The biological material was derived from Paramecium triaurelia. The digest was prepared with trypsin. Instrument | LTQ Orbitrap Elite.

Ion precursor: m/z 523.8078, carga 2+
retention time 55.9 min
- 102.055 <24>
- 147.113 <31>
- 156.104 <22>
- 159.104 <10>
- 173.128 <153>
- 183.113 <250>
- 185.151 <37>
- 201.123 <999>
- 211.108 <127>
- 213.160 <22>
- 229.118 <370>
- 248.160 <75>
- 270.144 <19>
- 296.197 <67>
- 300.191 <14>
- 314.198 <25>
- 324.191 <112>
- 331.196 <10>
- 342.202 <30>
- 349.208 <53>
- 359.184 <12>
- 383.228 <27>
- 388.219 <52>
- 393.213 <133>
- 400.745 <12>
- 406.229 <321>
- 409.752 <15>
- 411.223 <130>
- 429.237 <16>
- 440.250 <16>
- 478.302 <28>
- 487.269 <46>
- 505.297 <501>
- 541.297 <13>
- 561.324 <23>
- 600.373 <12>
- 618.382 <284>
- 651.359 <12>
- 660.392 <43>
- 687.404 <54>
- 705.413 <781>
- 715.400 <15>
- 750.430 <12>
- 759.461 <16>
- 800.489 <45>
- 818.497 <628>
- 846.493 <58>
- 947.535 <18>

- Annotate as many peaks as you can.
  147.11 y1 | 248.16 y2 | 349.21 y3 | 406.23 y4 | 505.30 y5 | 618.38 y6 | 705.41 y7 | 818.50 y8 | 409.75 y8(2+) | 229.12 b2 | 342.20 b3 | 429.24 b4 | 331.20 y3-H2O | 388.22 y4-H2O | 600.37 y6-H2O | 687.40 y7-H2O | 800.49 y8-H2O | 400.75 y8-H2O(2+) | 211.11 b2-H2O | 324.19 b3-H2O | 411.22 b4-H2O | 102.06 a1 | 201.12 a2 | 213.16 internal VL | 300.19 internal VLS

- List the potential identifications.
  {"EVLSIVGTTK": "99%"}

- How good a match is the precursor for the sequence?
  Since the calculated m/z is 523.8082, the error works out to -0.8 ppm.